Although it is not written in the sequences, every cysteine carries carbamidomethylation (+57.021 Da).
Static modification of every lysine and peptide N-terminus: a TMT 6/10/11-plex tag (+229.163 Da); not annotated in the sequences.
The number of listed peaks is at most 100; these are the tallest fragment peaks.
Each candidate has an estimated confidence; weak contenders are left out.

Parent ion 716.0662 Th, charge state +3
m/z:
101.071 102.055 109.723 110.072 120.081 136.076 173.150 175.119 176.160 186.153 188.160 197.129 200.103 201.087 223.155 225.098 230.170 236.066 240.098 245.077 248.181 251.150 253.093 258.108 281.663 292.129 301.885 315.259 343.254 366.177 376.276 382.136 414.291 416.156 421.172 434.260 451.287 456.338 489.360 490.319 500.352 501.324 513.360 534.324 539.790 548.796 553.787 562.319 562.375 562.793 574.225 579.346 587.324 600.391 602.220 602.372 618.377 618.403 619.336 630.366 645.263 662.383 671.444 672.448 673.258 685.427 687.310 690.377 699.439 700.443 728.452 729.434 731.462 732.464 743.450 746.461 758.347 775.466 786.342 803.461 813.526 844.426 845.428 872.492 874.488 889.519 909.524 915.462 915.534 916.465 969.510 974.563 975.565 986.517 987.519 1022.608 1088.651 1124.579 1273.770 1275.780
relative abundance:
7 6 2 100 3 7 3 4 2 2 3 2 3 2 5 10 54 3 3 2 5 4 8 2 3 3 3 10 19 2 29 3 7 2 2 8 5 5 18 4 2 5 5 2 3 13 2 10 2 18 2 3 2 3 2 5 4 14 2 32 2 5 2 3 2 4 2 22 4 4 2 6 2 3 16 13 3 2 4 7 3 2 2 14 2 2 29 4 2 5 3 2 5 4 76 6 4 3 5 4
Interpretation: LASEIEDHIYQELK
Match probability: 99%
Other candidates: nothing close
Modified residues: only the fixed ones | Calculated monoisotopic mass: 2145.1723 Da | Bonds covered: 13 of 13 | Protein match: Transcription elongation factor A protein 3 (Tcea3, P23881) | Species: Mus musculus
Matched peaks:
101.071,imm. Q
102.055,imm. E
110.072,imm. H
136.076,imm. Y
223.155,int. HI-CO
225.098,int. DH-CO
230.170,tag ion
240.098,int. QE-H2O
245.077,int. ED
251.150,int. HI
253.093,int. DH
258.108,int. QE
292.129,int. YQ
315.259,a1
343.254,b1
366.177,int. DHI
376.276,y1
382.136,int. EDH
414.291,b2
421.172,int. YQE
489.360,y2
501.324,b3
553.787,b8-H2O²⁺
562.793,b8²⁺
600.391,y3-H2O
602.372,a4
618.403,y3
619.336,b9²⁺
630.366,b4
728.452,y4-H2O
729.434,y4-NH3
743.450,b5
746.461,y4
872.492,b6
909.524,y5
969.510,b7-H2O
987.519,b7
1022.608,y6
1124.579,b8
Apparently also in the isolation window: LLGWIQNK, 2+, precursor 715.45. Ions: b2 456.338, y2 490.319, b3 513.360, y3 618.377, b4 699.439, y4 731.462, y6 974.563

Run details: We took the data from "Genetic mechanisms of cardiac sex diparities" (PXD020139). Material from Mus musculus was analysed. Sample conditions: material: heart; mixed conditions: sexes and strains or genotypes in one TMT set; fraction: 3. Digested with trypsin. Spectra were recorded on Q Exactive HF using HCD fragmentation.